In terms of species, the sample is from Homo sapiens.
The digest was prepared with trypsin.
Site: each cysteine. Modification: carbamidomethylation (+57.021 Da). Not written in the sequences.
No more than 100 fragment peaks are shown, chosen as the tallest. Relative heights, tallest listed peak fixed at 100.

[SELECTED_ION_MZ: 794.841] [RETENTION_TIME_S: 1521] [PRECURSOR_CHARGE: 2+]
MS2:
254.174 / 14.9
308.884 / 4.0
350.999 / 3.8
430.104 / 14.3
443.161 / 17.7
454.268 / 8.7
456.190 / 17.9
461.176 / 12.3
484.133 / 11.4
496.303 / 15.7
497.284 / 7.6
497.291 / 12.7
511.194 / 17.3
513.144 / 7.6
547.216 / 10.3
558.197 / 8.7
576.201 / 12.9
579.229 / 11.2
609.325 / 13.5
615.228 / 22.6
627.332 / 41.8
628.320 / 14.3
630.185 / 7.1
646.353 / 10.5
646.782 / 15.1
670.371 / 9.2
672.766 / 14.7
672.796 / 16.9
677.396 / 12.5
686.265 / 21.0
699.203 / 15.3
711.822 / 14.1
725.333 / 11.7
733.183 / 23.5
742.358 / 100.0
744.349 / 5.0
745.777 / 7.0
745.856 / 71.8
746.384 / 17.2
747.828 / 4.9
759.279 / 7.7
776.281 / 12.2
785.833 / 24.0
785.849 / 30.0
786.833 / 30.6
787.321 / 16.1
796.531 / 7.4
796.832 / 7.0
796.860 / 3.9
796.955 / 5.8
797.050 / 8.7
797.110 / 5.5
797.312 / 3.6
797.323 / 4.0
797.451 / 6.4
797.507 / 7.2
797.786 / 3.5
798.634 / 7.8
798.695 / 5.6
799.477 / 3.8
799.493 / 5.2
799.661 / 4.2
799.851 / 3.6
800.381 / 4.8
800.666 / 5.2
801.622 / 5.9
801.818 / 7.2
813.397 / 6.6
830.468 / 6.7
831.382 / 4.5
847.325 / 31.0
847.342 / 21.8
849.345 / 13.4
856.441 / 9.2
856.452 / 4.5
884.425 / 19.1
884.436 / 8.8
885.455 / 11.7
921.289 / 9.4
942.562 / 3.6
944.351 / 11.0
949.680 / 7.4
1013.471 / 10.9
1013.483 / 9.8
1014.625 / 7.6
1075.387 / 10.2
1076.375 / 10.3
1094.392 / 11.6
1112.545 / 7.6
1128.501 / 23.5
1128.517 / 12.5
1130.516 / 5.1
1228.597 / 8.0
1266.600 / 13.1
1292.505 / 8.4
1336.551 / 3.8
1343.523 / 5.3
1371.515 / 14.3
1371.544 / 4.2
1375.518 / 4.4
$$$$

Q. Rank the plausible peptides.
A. PREIMDAAEDY(+79.97)AK
Assignment confidence: confident, 99%

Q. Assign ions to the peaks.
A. 461.176 y3; 558.197 y4-H2O; 576.201 y4; 609.325 b5-H2O; 627.332 b5; 686.265 b11++; 725.333 b6-NH3; 742.358 b6; 745.856 precursor-H3PO4++; 776.281 y6; 785.833 precursor-H2O++; 813.397 b7; 847.325 y7; 884.425 b8; 944.351 y8-H2O; 1013.471 b9; 1075.387 y9-H2O; 1076.375 y9-NH3; 1128.501 b10; 1343.523 a11; 1371.515 b11